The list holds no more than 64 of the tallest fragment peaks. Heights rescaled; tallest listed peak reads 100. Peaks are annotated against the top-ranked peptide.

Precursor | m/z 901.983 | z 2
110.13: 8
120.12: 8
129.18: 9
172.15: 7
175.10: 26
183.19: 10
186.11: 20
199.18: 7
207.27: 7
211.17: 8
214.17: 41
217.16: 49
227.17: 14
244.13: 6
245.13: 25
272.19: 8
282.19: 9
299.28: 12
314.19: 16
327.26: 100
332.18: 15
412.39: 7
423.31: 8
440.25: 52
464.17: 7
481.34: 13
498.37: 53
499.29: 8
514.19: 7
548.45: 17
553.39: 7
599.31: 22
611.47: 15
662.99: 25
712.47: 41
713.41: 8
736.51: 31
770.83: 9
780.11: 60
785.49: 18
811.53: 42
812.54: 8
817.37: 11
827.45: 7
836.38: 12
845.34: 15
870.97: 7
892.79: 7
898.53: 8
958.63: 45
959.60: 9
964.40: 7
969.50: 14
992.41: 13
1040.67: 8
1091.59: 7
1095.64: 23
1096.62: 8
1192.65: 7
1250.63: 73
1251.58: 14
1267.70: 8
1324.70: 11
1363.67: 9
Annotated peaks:
  110.13 imm. H
  120.12 imm. F
  175.10 y1
  217.16 a2
  227.17 b2-H2O
  245.13 b2
  314.19 b3-H2O
  332.18 b3
  423.31 b8(2+)
  481.34 y4-NH3
  498.37 y4
  499.29 y4 13C
  548.45 y9(2+)
  611.47 y5
  662.99 y12(2+)
  712.47 y6
  713.41 y6 13C
  736.51 y13(2+)
  780.11 y14(2+)
  811.53 y7
  812.54 y7 13C
  817.37 a8
  836.38 y15(2+)
  845.34 b8
  958.63 y8
  959.60 y8 13C
  964.40 a9
  992.41 b9
  1091.59 b10
  1095.64 y9
  1096.62 y9 13C
  1267.70 y11
  1324.70 y12
Top hit: MLSFGGDHFVTLPLLR [confident, 99%]
Mods: none | Share of listed intensity explained: 56% | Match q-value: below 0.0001 | Observed mass: 1801.951 Da | Residues the ladder does not order: G6-D7, P13-L15

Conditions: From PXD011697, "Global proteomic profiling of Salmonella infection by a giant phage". Organism: Salmonella phage SPN3US. Conditions of this sample: material: cells; medium: M9CA medium with glucose. Proteolysis was carried out with trypsin. These spectra were measured on Orbitrap Fusion Lumos. Fragment tolerance: 0.5 m/z.